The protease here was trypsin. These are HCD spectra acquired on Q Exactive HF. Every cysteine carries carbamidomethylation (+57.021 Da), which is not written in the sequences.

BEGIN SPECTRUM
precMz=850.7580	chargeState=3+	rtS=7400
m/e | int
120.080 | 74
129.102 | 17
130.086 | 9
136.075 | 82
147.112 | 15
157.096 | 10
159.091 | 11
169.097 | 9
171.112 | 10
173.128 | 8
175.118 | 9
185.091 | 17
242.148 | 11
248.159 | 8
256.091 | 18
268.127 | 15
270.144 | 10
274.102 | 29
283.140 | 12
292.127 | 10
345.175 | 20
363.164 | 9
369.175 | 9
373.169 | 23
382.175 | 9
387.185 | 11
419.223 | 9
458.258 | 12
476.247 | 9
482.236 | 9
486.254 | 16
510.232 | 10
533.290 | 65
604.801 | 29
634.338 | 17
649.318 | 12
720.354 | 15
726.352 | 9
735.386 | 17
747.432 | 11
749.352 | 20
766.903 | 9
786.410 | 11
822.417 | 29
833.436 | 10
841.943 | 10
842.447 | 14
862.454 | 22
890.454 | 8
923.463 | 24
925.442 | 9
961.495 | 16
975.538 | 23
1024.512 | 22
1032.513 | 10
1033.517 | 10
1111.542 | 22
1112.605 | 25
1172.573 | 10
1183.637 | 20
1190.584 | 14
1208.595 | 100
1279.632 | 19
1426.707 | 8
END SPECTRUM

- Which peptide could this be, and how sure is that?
  - ASDVLYALGAYFAPSTTSTTPSTTK | very strong

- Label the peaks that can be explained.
  imm. F at 120.080 | y1-H2O at 129.102 | y1-NH3 at 130.086 | imm. Y at 136.075 | y1 at 147.112 | PS-CO internal at 157.096 | AP internal at 169.097 | LG internal at 171.112 | PS internal at 185.091 | ALG internal at 242.148 | y2 at 248.159 | b3-H2O at 256.091 | b3 at 274.102 | GAY internal at 292.127 | a4 at 345.175 | b4 at 373.169 | AYF internal at 382.175 | PSTT internal at 387.185 | a5 at 458.258 | b5 at 486.254 | y5 at 533.290 | y12^2 at 604.801 | y6 at 634.338 | b6 at 649.318 | b7 at 720.354 | y7 at 735.386 | y8 at 822.417 | b8 at 833.436 | b9 at 890.454 | y9 at 923.463 | b10 at 961.495 | y10 at 1024.512 | y11 at 1111.542 | y12-H2O at 1190.584 | y12 at 1208.595 | y13 at 1279.632 | y14 at 1426.707

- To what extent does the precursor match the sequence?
  Theoretical m/z = 850.7585, thus error = -0.6 ppm.

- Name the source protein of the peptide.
  Myrosinase-binding protein 1 (MBP1, O65187, Arabidopsis thaliana), residues 287 to 311; number of other genes with the same peptide: 1.